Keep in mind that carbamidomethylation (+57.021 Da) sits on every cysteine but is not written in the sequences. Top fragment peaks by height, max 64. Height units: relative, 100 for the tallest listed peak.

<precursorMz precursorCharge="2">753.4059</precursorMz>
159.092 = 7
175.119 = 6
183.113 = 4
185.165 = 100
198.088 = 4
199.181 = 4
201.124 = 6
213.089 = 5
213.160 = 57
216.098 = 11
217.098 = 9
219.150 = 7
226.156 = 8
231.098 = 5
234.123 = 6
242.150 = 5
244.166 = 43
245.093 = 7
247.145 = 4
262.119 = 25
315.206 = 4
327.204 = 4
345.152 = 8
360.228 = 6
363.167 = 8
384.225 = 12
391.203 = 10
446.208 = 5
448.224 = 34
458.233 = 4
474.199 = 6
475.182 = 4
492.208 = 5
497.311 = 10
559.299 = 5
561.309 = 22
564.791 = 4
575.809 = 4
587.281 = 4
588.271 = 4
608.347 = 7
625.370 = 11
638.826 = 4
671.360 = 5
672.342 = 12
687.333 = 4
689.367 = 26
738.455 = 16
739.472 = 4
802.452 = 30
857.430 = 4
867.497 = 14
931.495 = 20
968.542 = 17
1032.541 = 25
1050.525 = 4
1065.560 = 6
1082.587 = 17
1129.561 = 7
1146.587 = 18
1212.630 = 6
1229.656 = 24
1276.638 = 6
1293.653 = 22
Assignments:
185.165	a(2)+
213.160	b(2)+
244.166	y(2)+
448.224	y(4)+
802.452	y(7)+
689.367	y(6)+
262.119	internal-FN
1032.541	y(9)+
1229.656	y(11)-CH4SO+
561.309	y(5)+
1293.653	y(11)+
931.495	y(8)+
1146.587	y(10)+
968.542	y(9)-CH4SO+
1082.587	y(10)-CH4SO+
738.455	y(7)-CH4SO+
867.497	y(8)-CH4SO+
384.225	y(4)-CH4SO+
672.342	y(6)-NH3+
216.098	internal-NT
625.370	y(6)-CH4SO+
497.311	y(5)-CH4SO+
391.203	y(3)+
226.156	y(2)-H2O+
363.167	internal-FNT
219.150	internal-VF-CO
1129.561	y(10)-NH3+
1276.638	y(11)-NH3+
234.123	internal-FN-CO
360.228	b(3)+
446.208	internal-QIGM(ox)
231.098	internal-TE
242.150	internal-IQ
213.089	internal-TE-H2O
492.208	internal-FNTE
564.791	y(10)-H2O++
247.145	internal-VF
198.088	internal-NT-H2O
327.204	y(3)-CH4SO+
687.333	b(6)-NH3+
Plausible peptides:
1. LVFNTEIQIGM(ox)PK | 0.99
PTMs: oxidation on M11 | Molecular formula: C68H112N16O20S | Monoisotopic mass: 1504.7960 Da | Error: +0.9 ppm | Share of listed intensity explained: 84% | Cleavages seen: 10 of 12 | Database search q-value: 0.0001 | Measured neutral mass: 1504.797 Da | Residues the ladder does not order: L1-V2, P12-K13

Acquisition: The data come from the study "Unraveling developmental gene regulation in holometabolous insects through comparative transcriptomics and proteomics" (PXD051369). Biological source: Bombyx mori. Experimental condition: material: whole animal; time: pupa, day 3 post-pupation; stage: pupa. Enzyme used for proteolysis: trypsin. Setup: Orbitrap Exploris 480, HCD.